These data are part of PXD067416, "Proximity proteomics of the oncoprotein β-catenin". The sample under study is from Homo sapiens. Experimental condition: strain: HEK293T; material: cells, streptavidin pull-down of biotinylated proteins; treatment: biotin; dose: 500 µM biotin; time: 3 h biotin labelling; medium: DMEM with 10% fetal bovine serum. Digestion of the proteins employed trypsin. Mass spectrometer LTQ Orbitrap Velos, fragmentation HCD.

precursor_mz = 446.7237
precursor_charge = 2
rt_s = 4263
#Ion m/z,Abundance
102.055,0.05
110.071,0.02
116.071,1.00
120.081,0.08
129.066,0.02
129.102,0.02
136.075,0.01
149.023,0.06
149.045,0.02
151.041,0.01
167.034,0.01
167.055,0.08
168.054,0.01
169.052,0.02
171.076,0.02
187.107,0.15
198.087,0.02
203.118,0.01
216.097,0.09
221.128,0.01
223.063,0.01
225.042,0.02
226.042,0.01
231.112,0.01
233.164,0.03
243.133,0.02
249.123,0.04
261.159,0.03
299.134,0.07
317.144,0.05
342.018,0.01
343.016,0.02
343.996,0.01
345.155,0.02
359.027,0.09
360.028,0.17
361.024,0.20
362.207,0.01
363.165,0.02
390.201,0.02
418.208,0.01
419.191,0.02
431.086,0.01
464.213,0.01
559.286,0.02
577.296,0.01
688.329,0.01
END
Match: TNTFLEAP
Confidence: near certain, 99%
Modified residues: none
Precursor error: -1.1 ppm
Matched intensity: 66%
Backbone bonds with an ion: 6 of 7
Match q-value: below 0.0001
Source protein: PSME3-interacting protein (PSME3IP1, Q9GZU8)
Position in protein: 247-254
Fragment annotation: 102.055 -> Imm-E; 116.071 -> y1; 120.081 -> Imm-F; 187.107 -> y2; 198.087 -> b2-H2O; 216.097 -> b2; 221.128 -> int. TF-CO; 231.112 -> int. TF-H2O; 233.164 -> int. FL-CO; 243.133 -> int. LE; 249.123 -> int. TF; 261.159 -> int. FL; 299.134 -> b3-H2O; 317.144 -> b3; 345.155 -> int. NTF-H2O; 362.207 -> int. TFL; 363.165 -> int. NTF; 390.201 -> int. FLE; 464.213 -> b4; 559.286 -> b5-H2O; 577.296 -> b5; 688.329 -> b6-H2O